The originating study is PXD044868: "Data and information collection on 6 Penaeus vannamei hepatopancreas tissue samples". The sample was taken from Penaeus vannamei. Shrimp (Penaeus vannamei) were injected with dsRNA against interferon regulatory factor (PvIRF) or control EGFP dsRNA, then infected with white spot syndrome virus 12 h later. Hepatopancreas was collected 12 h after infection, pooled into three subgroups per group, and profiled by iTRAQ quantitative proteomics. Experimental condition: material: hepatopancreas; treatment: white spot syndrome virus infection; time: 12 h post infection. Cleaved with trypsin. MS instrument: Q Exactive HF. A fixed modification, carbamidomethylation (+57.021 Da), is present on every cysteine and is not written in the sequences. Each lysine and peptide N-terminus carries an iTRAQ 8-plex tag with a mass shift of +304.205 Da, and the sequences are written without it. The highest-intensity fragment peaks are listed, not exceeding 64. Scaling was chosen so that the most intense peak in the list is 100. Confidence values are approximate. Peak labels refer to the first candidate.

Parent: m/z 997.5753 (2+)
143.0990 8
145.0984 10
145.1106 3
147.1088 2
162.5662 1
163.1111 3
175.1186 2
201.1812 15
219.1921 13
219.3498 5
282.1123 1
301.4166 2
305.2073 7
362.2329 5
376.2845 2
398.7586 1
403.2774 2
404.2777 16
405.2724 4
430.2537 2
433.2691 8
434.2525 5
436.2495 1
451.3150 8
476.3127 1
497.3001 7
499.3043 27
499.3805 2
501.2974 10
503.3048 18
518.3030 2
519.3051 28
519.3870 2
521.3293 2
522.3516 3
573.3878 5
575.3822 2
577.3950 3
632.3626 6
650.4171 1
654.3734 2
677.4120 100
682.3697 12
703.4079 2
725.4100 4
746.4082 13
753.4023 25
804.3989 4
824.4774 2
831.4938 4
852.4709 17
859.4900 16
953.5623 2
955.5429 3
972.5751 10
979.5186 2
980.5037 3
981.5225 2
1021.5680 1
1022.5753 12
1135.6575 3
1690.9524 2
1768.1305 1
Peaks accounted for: 859.4900 [b6+], 746.4082 [b5+], 1022.5753 [y8+], 972.5751 [b7+], 451.3150 [y1+], 433.2691 [b2+], 632.3626 [b4+], 362.2329 [b1+], 405.2724 [a2+], 831.4938 [a6+], 1135.6575 [y9+], 955.5429 [b7-NH3+], 522.3516 [y2+], 575.3822 [y3-H2O+], 650.4171 [y4+], 476.3127 [a3+]
Assignment: GAAQNIIPSSTGAAK
Assignment confidence: 99%
PTMs: only the fixed ones; Calculated mass: 1993.1418 Da; Mass error: -2.9 ppm; Share of listed intensity explained: 21%; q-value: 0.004; Precursor neutral mass: 1993.136 Da; Stretches of unproven order: A3-Q4, P8-T11, G12-A13